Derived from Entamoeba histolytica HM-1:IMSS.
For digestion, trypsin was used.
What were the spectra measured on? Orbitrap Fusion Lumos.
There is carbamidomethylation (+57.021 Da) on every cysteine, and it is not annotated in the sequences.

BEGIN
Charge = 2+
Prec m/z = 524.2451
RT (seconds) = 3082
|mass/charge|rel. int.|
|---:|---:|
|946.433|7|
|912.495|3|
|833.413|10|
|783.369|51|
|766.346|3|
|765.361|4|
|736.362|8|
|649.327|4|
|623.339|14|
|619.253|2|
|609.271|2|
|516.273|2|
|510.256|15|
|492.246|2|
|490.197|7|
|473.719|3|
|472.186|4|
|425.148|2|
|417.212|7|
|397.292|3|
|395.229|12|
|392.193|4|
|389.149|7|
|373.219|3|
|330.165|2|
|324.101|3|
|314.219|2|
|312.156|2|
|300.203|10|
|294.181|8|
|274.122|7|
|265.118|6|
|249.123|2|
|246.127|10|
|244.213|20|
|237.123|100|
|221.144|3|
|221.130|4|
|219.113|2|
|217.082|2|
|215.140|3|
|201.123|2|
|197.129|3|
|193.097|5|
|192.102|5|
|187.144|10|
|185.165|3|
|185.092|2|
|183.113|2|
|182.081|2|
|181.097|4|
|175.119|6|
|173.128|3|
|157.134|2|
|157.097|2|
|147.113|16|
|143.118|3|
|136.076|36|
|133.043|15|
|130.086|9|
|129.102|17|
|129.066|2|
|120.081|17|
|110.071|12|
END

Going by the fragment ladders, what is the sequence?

Precursor: m/z 524.2451; charge: 2+; neutral mass: 1046.476 Da.

y series from the C-terminal end, starting value H2O + H+ (19.018):
y1 147.113: +128.095 = K
y2 294.181: +147.068 = F
y3 395.229: +101.048 = T
y4 510.256: +115.027 = D
y5 623.339: +113.083 = L/I
y6 783.369: +160.030 = C(+57.02)
y7 946.433: +163.064 = Y
MH+ - last y ion: 101.05 = T

b series read N-terminus first; origin at a proton (1.007):
b2 265.118: +264.111 = a gap that could be T + Y
b3 425.148: +160.030 = C(+57.02)

The peptide matched here is TYCIDTFK; its mass is calculated as 1046.474 Da. The ladders do not distinguish L from I.

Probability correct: 0.99
Fragment annotation: a2 (237.123), y6 (783.369), immonium Y (136.076), immonium F (120.081), y1-H2O (129.102), y1 (147.113), y4 (510.256), immonium C(cam) (133.043), y5 (623.339), y3 (395.229), internal CI-CO (246.127), y1-NH3 (130.086), y2 (294.181), internal CID (389.149), internal CIDT (490.197), y7 (946.433), internal CI (274.122), b2 (265.118), y6(2+) (392.193), internal TF-CO (221.130), y6-H2O (765.361), y6-NH3 (766.346), internal YC (324.101), y7(2+) (473.719), y4-H2O (492.246), internal IDT (330.165), internal TF (249.123), internal DT (217.082), b3 (425.148), internal IDT-H2O (312.156)